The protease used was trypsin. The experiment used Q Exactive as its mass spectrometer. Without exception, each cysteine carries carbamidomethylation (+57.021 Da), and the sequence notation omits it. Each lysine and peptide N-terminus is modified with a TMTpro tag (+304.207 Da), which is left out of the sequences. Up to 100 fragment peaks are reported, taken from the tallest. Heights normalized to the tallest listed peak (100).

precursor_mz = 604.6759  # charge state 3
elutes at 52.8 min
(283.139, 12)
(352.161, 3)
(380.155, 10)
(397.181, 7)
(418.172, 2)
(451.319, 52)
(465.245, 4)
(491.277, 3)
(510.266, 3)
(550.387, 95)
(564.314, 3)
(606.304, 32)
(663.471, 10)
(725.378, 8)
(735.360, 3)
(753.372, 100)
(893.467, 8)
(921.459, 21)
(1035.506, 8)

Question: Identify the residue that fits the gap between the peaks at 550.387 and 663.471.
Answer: The peaks are 113.084 apart, matching leucine or isoleucine (L/I) with residue mass 113.084.

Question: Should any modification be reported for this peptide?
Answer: No reportable modification.

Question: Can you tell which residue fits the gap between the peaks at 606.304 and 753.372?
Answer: The spacing comes out at 147.068. That corresponds to phenylalanine (F), residue mass 147.068.

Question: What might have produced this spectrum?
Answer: GEDFPANNIVK (confidence 0.99)

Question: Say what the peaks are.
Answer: 283.139 = internal PAN; 397.181 = internal PANN; 451.319 = y1; 491.277 = b2; 510.266 = internal PANNI; 550.387 = y2; 606.304 = b3; 663.471 = y3; 725.378 = a4; 735.360 = b4-H2O; 753.372 = b4; 893.467 = a6; 921.459 = b6; 1035.506 = b7

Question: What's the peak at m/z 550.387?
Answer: At m/z 550.387 the ion is y2, which denotes the last 2 residues (VK), charge 1+.

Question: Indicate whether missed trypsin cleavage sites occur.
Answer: Zero missed sites.